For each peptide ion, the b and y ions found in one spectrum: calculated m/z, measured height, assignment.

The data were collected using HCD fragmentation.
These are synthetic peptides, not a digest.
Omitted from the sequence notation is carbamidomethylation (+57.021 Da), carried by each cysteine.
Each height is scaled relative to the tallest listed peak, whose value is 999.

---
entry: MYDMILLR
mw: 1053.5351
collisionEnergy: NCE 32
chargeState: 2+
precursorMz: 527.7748
x: [175.119, 288.203, 295.111, 401.287, 410.138, 514.371, 541.179, 645.412, 760.439, 923.502]
int: [110, 50, 100, 160, 210, 170, 10, 320, 999, 420]
annotation: ["y1", "y2", "b2", "y3", "b3", "y4", "b4", "y5", "y6", "y7"]

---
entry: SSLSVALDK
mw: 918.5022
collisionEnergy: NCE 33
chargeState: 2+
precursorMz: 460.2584
x: [147.113, 175.071, 262.140, 288.155, 373.226, 375.224, 446.261, 545.329, 632.361, 745.445, 832.477]
int: [140, 370, 390, 40, 20, 250, 400, 300, 999, 400, 70]
annotation: ["y1", "b2", "y2", "b3", "y7^2+", "y3", "y4", "y5", "y6", "y7", "y8"]

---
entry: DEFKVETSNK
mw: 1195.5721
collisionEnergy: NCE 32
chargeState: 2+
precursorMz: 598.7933
x: [147.113, 245.077, 261.156, 348.188, 392.145, 403.224, 449.235, 476.759, 541.280, 578.278, 619.309, 677.346, 748.351, 805.441, 952.510]
int: [214, 571, 214, 143, 143, 214, 357, 500, 71, 428, 214, 999, 143, 357, 214]
annotation: ["y1", "b2", "y2", "y3", "b3", "y7^2+", "y4", "y8^2+", "y9^2+", "y5", "b5", "y6", "b6", "y7", "y8"]

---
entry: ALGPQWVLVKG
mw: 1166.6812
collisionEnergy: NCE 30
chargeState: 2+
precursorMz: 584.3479
x: [185.128, 204.134, 242.150, 303.203, 339.203, 416.287, 463.777, 492.287, 515.355, 548.829, 701.434, 752.409, 829.493, 865.493, 926.546, 964.561, 983.567]
int: [569, 899, 230, 250, 90, 320, 889, 999, 190, 210, 430, 240, 170, 90, 250, 130, 999]
annotation: ["b2", "y2", "b3", "y3", "b4", "y4", "y8^2+", "y9^2+", "y5", "y10^2+", "y6", "b7", "y7", "b8", "y8", "b9", "y9"]

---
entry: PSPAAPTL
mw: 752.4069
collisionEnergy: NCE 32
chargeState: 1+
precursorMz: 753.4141
x: [185.092, 233.150, 282.145, 330.202, 353.182, 401.239, 424.219, 521.272, 569.329, 622.320, 656.361]
int: [220, 140, 110, 999, 599, 250, 799, 50, 529, 40, 30]
annotation: ["b2", "y2", "b3", "y3", "b4", "y4", "b5", "b6", "y6", "b7", "y7"]

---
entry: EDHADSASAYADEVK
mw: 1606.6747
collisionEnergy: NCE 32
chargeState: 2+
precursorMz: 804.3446
x: [147.113, 245.077, 246.181, 375.224, 382.136, 453.173, 490.251, 524.204, 559.723, 561.288, 568.200, 617.236, 655.232, 682.310, 724.351, 726.269, 739.823, 813.301, 882.420, 884.338, 953.457, 1040.490, 1047.401, 1118.438, 1155.516, 1226.554, 1233.465, 1362.508, 1461.576]
int: [609, 160, 569, 230, 999, 420, 290, 80, 50, 310, 330, 50, 140, 899, 310, 180, 190, 110, 400, 290, 260, 430, 220, 190, 889, 699, 190, 240, 60]
annotation: ["y1", "b2", "y2", "y3", "b3", "b4", "y4", "b10^2+", "b11^2+", "y5", "b5", "b12^2+", "b6", "y13^2+", "y6", "b7", "y14^2+", "b8", "y8", "b9", "y9", "y10", "b10", "b11", "y11", "y12", "b12", "b13", "b14"]

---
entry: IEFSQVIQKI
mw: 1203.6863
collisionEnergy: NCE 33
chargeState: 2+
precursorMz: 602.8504
x: [132.102, 243.134, 260.197, 388.255, 390.202, 477.234, 481.787, 501.340, 600.408, 605.293, 704.361, 728.466, 815.499, 817.445, 962.567, 1073.599, 1091.609]
int: [30, 999, 420, 210, 70, 30, 20, 240, 130, 50, 120, 70, 250, 20, 579, 40, 170]
annotation: ["y1", "b2", "y2", "y3", "b3", "b4", "y8^2+", "y4", "y5", "b5", "b6", "y6", "y7", "b7", "y8", "b9", "y9"]